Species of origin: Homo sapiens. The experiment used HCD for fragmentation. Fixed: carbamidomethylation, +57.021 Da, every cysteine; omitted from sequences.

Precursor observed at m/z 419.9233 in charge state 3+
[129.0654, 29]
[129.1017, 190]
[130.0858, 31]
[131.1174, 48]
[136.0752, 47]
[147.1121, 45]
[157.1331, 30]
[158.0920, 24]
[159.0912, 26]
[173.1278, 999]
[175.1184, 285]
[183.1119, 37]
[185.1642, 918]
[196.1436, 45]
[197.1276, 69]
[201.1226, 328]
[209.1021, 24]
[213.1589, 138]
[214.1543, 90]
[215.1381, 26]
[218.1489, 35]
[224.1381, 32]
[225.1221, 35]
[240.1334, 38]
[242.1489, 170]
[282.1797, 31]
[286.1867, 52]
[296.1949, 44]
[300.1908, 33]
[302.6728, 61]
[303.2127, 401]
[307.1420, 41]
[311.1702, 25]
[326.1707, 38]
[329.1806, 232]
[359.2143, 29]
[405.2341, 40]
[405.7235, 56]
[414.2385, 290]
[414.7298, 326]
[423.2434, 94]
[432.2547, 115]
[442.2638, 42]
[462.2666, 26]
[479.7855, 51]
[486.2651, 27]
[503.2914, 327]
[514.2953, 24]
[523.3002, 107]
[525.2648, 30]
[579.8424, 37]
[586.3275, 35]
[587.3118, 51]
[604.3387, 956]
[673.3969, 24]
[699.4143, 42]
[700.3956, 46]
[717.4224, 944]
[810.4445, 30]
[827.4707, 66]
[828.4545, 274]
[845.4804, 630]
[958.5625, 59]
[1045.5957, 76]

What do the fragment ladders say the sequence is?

Precursor (3+) at m/z 419.9233: neutral mass 1256.748 Da.

Take water plus a proton (19.018) as the start and read the y series from the C-terminus:
y1 175.1184: +156.1006 = R
y2 303.2127: +128.0943 = K
y3 432.2547: +129.0420 = E
y4 503.2914: +71.0367 = A
y5 604.3387: +101.0473 = T
y6 717.4224: +113.0837 = L/I
y7 845.4804: +128.0580 = Q
y8 958.5625: +113.0821 = L/I
y9 1045.5957: +87.0332 = S
From the last y ion to the intact peptide (MH+): 212.16 = a gap (could be L/I + V, in either order)

We read the b series from the N-terminus, starting from a proton (1.007):
b2 213.1589: +212.1516 = a gap (could be L/I + V, in either order)
b3 300.1908: +87.0319 = S

Combined: <212.1516>SLQLTAEKR. These steps give only the mass of each gap. Each L may be isoleucine.

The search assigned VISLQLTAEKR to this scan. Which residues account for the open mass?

212.1516: VI, 212.152 by calculation
Its calculated mass is 1256.745 Da, and the precursor gives 1256.748.

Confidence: secure
Peak identities: 175.1184: y1, 303.2127: y2, 432.2547: y3, 503.2914: y4, 604.3387: y5, 302.6728: y5^2, 717.4224: y6, 359.2143: y6^2, 845.4804: y7, 423.2434: y7^2, 958.5625: y8, 479.7855: y8^2, 1045.5957: y9, 523.3002: y9^2, 579.8424: y10^2, 213.1589: b2, 300.1908: b3, 158.0920: y1-17, 286.1867: y2-17, 486.2651: y4-17, 586.3275: y5-18, 587.3118: y5-17, 699.4143: y6-18, 700.3956: y6-17, 827.4707: y7-18, 828.4545: y7-17, 414.7298: y7-17^2, 514.2953: y9-18^2, 282.1797: b3-18, 185.1642: a2, 173.1278: int IS-28, 183.1119: int IS-18, 197.1276: int LT-18, 201.1226: int IS, 214.1543: int LQ-28, 215.1381: int LT, 242.1489: int LQ, 311.1702: int SLQ-18, 329.1806: int SLQ, 442.2638: int ISLQ